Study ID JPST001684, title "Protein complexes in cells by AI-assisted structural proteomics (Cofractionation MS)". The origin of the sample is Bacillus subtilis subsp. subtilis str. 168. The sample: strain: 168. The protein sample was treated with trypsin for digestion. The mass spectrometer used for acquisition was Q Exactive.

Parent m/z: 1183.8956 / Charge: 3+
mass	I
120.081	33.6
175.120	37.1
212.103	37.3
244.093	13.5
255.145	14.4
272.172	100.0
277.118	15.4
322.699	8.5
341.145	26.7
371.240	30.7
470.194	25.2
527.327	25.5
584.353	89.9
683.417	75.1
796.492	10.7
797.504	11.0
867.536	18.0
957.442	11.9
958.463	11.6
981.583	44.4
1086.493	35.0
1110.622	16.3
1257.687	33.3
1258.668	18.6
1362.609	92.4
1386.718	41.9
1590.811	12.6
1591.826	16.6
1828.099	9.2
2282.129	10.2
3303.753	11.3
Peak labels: y2 at 272.172, b11 at 1362.609, y6 at 584.353, y7 at 683.417, y10 at 981.583, y13 at 1386.718, PN internal at 212.103, y1 at 175.120, b9 at 1086.493, Imm-F at 120.081, y12 at 1257.687, y3 at 371.240, EPN internal at 341.145, y5 at 527.327, y9 at 867.536, y15 isotope at 1591.826, y11 at 1110.622, EF internal at 277.118, y2-NH3 at 255.145, NE internal at 244.093, y15 at 1590.811, b8 at 957.442, y8 at 796.492
Candidate: GQFGHVW(diox)IEFEPNEEGAGFEFENAIVGGVVPR (0.80)